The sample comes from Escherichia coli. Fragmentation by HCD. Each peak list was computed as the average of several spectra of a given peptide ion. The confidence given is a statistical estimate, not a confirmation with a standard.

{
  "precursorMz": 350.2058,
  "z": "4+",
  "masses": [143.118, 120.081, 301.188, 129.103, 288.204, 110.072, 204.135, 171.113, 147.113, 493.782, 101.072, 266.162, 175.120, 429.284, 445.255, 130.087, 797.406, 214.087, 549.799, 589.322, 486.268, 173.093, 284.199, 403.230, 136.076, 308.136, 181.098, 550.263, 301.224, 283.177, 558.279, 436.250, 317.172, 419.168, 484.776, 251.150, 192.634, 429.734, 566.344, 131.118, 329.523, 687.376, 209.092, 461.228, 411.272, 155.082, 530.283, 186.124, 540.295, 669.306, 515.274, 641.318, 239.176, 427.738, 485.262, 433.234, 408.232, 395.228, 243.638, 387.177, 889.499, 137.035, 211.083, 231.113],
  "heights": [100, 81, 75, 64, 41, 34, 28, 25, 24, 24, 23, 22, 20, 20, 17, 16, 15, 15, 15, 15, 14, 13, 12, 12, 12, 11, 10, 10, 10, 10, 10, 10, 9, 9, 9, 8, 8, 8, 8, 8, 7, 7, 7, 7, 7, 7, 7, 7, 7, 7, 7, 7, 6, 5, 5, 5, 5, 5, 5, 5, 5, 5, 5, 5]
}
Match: IGIQPGH(+15.99)IHKPGK
Match confidence: 0.90
Competing matches: IGIQPGHIH(+15.99)KPGK (confidence 0.10)
Localization is not certain.
Cleavages seen: 8 of 12 | Source protein: Succinate--CoA ligase [ADP-forming] subunit alpha (sucD, P0AGE9) | Taxon: Escherichia coli | Residues whose order the peaks leave open: I1-G2, G6-H9
Annotated peaks, assuming the first: 143.118 [a2+], 301.188 [y3+], 129.103 [y1-H2O+], 110.072 [imm H], 204.135 [y2+], 171.113 [b2+], 147.113 [y1+], 493.782 [y9++], 101.072 [imm Q], 266.162 [int. HK], 429.284 [y4+], 445.255 [y8++], 130.087 [y1-NH3+], 284.199 [b3+], 308.136 [int. PGH(+15.99)], 283.177 [y3-H2O+], 558.279 [int. PGH(+15.99)IH], 251.150 [int. IH], 329.523 [y9+++], 461.228 [int. GH(+15.99)IH], 411.272 [y4-H2O+], 155.082 [int. PG], 186.124 [y2-H2O+], 395.228 [b4-NH3+], 889.499 [y8+], 211.083 [int. GH(+15.99)]